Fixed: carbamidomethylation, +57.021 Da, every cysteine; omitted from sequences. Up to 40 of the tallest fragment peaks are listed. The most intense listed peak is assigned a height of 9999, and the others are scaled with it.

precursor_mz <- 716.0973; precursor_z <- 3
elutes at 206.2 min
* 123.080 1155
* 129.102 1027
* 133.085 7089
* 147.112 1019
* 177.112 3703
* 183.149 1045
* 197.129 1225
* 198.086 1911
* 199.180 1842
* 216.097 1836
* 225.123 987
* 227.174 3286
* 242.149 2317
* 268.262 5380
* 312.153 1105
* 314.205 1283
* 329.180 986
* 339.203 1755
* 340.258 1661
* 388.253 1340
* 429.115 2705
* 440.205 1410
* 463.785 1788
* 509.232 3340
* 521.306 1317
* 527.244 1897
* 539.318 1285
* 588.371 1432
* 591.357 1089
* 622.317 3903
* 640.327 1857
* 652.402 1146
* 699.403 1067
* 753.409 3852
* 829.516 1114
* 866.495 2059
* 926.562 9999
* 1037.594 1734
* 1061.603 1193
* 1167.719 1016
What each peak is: 147.112 = y1 | 388.253 = y3 | 588.371 = y5 | 829.516 = y7 | 926.562 = y8 | 463.785 = y8^2 | 1167.719 = y10 | 225.123 = b2 | 312.153 = b3 | 527.244 = b5 | 640.327 = b6 | 753.409 = b7 | 866.495 = b8 | 129.102 = y1-H2O | 699.403 = y6-NH3 | 1037.594 = y9-NH3 | 509.232 = b5-H2O | 622.317 = b6-H2O | 197.129 = a2 | 198.086 = int SQ-H2O | 199.180 = int IL-CO | 216.097 = int SQ | 227.174 = int IL | 242.149 = int LQ | 314.205 = int SIL | 329.180 = int ISQ | 339.203 = int LQP | 340.258 = int ILL | 539.318 = int PLQTV | 652.402 = int PLQTVI
Peptide call: (pyro)-QISQSILLLLQPLQTVIQK [very strong]
Modified residues: cyclisation to pyroglutamate on the N-terminus
Molecular formula: C99H172N24O28
Mass error: -3.4 ppm
Matched intensity: 70%
Bond coverage: 12 of 18
Measured neutral mass: 2145.270 Da
Order not fixed by the main ion series: Q1-I2, Q4-S5, L10-Q11, L13-Q14, T15-V16, I17-Q18

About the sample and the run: Sample: Homo sapiens. Sample details: run type: fraction series; strain: HEK293; material: cells; dose: 1 mg peptide; fraction: 04. The proteins were cleaved with trypsin. Method used for fragmentation: HCD.